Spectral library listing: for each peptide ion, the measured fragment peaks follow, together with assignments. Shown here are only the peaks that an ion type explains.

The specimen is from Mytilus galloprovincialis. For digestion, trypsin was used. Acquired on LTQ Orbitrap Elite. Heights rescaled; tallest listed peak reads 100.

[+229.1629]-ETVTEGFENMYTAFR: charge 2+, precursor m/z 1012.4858
230.171, 100 [intact tag]
1465.638, 62 [y12]
846.442, 60 [b6]
559.329, 48 [b3]
1122.540, 46 [b8]
993.502, 38 [b7]
460.259, 36 [b2]
175.119, 33 [y1]
359.212, 26 [b1]
531.335, 25 [a3]
331.219, 25 [a1]
1031.459, 24 [y8]
136.075, 23 [imm(Y)]
Estimated probability: 0.99

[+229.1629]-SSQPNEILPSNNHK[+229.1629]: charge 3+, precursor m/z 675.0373
872.431, 100 [b6]
532.292, 83 [b3]
925.505, 65 [y6]
844.437, 29 [a6]
743.389, 26 [b5]
985.515, 26 [b7]
376.275, 22 [y1]
230.170, 20 [intact tag]
513.335, 17 [y2]
212.103, 16 [int PN]
828.452, 16 [y5]
341.145, 16 [int PNE]
908.480, 13 [y6-NH3]
504.298, 11 [a3]
404.235, 11 [b2]
1038.591, 10 [y7]
957.519, 10 [a7]
110.071, 9 [imm(H)]
627.378, 7 [y3]
741.421, 6 [y4]
1098.599, 5 [b8]
715.392, 4 [a5]
855.405, 4 [b6-NH3]
907.493, 4 [y6-H2O]
102.054, 3 [imm(E)]
514.282, 3 [b3-H2O]
413.177, 3 [int PSNN]
811.434, 3 [y5-NH3]
317.202, 3 [b1]
Estimated probability: 0.99